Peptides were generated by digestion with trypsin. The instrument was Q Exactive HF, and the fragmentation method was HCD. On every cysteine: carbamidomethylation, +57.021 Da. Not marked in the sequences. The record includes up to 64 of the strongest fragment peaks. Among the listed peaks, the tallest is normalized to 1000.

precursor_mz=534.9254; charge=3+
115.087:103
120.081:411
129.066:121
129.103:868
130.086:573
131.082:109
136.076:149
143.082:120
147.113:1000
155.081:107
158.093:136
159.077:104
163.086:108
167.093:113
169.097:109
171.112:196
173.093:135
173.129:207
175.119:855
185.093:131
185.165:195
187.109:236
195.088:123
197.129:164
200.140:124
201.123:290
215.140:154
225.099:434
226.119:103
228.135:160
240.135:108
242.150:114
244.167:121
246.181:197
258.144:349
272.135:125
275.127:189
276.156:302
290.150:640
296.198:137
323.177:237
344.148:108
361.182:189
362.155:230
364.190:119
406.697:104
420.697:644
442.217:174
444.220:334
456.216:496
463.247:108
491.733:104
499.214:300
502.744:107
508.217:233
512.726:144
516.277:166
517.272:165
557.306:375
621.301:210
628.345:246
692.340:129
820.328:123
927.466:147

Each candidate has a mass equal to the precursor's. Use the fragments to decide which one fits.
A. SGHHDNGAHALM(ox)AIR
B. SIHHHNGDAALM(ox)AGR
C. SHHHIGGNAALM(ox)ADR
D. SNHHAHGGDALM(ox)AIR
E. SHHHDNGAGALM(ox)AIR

C fits best.

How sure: 99%
Peak labels: 158.093 y1-NH3 | 175.119 y1 | 225.099 b2 | 228.135 int(IGG) | 272.135 y2-H2O | 290.150 y2 | 344.148 b3-H2O | 361.182 y3 | 362.155 b3 | 420.697 b8^2 | 444.220 y4-CH4SO | 456.216 b9^2 | 491.733 b10^2 | 499.214 b4 | 508.217 y4 | 557.306 y5-CH4SO | 621.301 y5 | 628.345 y6-CH4SO | 692.340 y6 | 927.466 y10-CH4SO